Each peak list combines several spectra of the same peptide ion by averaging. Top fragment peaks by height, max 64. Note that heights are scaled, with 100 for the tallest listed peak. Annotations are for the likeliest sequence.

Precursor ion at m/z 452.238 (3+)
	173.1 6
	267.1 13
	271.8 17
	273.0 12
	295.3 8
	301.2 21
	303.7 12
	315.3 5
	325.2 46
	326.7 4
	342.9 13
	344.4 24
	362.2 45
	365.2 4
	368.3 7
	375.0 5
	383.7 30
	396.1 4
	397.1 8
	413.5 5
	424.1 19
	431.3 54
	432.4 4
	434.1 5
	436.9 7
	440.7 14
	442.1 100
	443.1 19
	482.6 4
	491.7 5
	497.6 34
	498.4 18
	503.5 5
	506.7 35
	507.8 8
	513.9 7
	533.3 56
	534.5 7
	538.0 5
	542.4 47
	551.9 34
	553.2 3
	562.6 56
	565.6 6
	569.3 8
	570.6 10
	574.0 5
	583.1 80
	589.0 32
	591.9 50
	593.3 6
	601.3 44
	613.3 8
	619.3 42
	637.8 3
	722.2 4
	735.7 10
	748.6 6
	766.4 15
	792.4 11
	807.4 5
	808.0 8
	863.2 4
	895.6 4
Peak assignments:
| m/z | ion |
|---|---|
| 362.2 | y(4) |
| 619.3 | y(7) |
| 766.4 | y(8) |
| 383.7 | y(8)++ |
| 506.7 | y(10)++ |
| 542.4 | y(11)++ |
| 591.9 | y(12)++ |
| 173.1 | b(2) |
| 342.9 | b(4) |
| 442.1 | b(5) |
| 497.6 | b(10)++ |
| 301.2 | y(7)-H2O++ |
| 325.2 | b(4)-H2O |
| 424.1 | b(5)-H2O |
| 443.1 | b(5) iso1 |
Hits:
#1 GDVAVFFGLSGTGK 0.99
Modifications: none | Monoisotopic mass: 1353.6929 Da | Intensity explained: 44% | Backbone bonds with an ion: 7 of 13 | From protein: Phosphoenolpyruvate carboxykinase (ATP) (pckA, P22259) | Residues: 241-254 | Taxon: Escherichia coli | Stretches of unproven order: G1-D2, G8-S10, G11-K14

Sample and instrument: The sample comes from Escherichia coli. Fragmented using CID. Fragment m/z values are accurate only to about 0.5.